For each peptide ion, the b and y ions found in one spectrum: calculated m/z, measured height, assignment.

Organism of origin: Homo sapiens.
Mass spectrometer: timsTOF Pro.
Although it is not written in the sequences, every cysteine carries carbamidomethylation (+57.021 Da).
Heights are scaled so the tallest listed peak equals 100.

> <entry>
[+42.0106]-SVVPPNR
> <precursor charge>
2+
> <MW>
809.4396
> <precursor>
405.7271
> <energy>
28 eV
289.162: 15.89 (y2)
328.187: 31.08 (b3)
386.215: 25.05 (y3)
425.239: 11.91 (b4)
483.267: 100.00 (y4)
582.336: 21.24 (y5)
681.404: 16.58 (y6)

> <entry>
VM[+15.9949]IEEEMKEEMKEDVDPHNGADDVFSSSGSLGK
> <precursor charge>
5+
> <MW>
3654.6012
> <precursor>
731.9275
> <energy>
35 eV
404.250: 37.16 (y4)
435.222: 67.58 (y9^2)
461.272: 45.26 (y5)
548.304: 43.92 (y6)
632.775: 67.58 (b10^2)
635.336: 34.45 (y7)
722.368: 65.53 (y8)
762.343: 52.69 (b12^2)
789.363: 32.42 (y16^2)
869.436: 33.11 (y9)
895.403: 46.63 (y18^2)
968.505: 40.55 (y10)
991.426: 100.00 (b16^2)
1165.503: 35.82 (b19^2)

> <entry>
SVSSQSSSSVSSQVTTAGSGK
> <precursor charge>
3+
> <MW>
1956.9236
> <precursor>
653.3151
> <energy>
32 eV
348.188: 57.37 (y4)
419.225: 68.36 (y5)
520.273: 69.14 (y6)
576.262: 58.11 (b6)
621.320: 100.00 (y7)
663.294: 55.86 (b7)
720.389: 50.73 (y8)
750.326: 46.31 (b8)
848.447: 20.59 (y9)
935.479: 47.07 (y10)
936.427: 39.70 (b10)
1022.511: 56.64 (y11)
1023.459: 16.91 (b11)

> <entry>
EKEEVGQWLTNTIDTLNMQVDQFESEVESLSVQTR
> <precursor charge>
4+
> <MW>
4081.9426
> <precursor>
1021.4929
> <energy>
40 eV
404.225: 35.11 (y3)
503.294: 45.80 (y4)
590.326: 64.11 (y5)
615.298: 32.81 (b5)
703.410: 67.19 (y6)
755.873: 61.82 (y13^2)
764.886: 56.49 (b13^2)
790.442: 100.00 (y7)
872.923: 70.21 (b15^2)
919.484: 38.16 (y8)
986.458: 29.76 (b8)
986.487: 26.71 (b17^2)
990.979: 58.79 (y17^2)
1018.553: 44.26 (y9)
1056.499: 61.82 (y18^2)
1099.542: 37.40 (b9)
1113.521: 69.48 (y19^2)
1116.036: 55.71 (b19^2)
1147.595: 35.89 (y10)
1234.627: 37.40 (y11)
1287.113: 50.39 (b22^2)

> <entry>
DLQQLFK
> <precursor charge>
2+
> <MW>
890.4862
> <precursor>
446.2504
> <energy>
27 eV
229.118: 100.00 (b2)
294.181: 47.53 (y2)
357.177: 55.47 (b3)
407.265: 39.60 (y3)
485.235: 34.16 (b4)
535.324: 42.09 (y4)
598.320: 36.13 (b5)
663.382: 71.78 (y5)
776.466: 30.20 (y6)

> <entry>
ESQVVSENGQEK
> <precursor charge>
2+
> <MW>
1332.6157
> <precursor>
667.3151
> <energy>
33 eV
444.209: 62.79 (b4)
543.277: 31.40 (b5)
704.321: 100.00 (y6)
791.353: 77.69 (y7)
890.421: 54.54 (y8)
989.490: 49.58 (y9)